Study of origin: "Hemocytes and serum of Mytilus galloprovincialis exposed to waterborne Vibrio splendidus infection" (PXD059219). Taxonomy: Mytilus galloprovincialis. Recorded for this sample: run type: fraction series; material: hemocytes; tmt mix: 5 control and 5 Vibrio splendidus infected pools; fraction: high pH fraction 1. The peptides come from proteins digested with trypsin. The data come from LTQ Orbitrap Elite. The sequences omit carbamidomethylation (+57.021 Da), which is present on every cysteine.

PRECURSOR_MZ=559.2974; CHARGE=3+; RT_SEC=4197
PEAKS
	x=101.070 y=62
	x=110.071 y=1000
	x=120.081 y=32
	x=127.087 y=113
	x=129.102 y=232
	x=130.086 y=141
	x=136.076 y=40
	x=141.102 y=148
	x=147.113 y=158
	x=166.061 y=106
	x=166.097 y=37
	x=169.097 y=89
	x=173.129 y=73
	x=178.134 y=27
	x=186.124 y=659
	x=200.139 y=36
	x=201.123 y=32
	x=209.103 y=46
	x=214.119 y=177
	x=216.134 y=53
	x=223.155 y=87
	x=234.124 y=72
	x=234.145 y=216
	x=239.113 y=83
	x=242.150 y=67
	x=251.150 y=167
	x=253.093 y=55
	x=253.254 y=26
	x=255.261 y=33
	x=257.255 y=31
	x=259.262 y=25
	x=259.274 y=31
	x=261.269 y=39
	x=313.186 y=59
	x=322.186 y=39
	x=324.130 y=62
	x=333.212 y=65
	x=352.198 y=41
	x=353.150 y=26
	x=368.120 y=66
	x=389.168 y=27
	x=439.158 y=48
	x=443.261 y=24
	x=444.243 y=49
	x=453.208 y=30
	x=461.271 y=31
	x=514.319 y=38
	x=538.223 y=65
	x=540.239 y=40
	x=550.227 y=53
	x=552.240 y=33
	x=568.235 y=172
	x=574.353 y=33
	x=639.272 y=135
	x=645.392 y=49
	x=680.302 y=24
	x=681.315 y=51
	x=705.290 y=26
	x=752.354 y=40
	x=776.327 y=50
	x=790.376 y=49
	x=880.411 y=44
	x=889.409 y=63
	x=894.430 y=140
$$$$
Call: NVLHTVDDHAIQVSK (confidence 99%)
Elemental formula: C72H118N22O24 | Calculated monoisotopic mass: 1674.8689 Da | Mass error: +0.9 ppm | Backbone bonds with an ion: 8 of 14 | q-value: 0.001 | Source protein: Transglutaminase-like domain-containing protein (MGAL_10B086807, A0A8B6H439) | Residues: 648-662 | Order not fixed by the main ion series: N1-V2, L3-D8
Peaks accounted for:
y1	147.113
y2	234.145
y3	333.212
y4	461.271
y5	574.353
y6	645.392
b2	214.119
b8	894.430
y1-H2O	129.102
y1-NH3	130.086
y2-H2O	216.134
y4-H2O	443.261
y4-NH3	444.243
a2	186.124
int. TV-CO	173.129
int. TV	201.123
int. HA	209.103
int. LH-CO	223.155
int. HT	239.113
int. IQ	242.150
int. LH	251.150
int. DH	253.093
int. AIQ	313.186
int. HAI	322.186
int. DHA	324.130
int. LHT	352.198
int. DDH	368.120
int. DDHA	439.158
int. HTVD	453.208
immonium Q	101.070
immonium H	110.071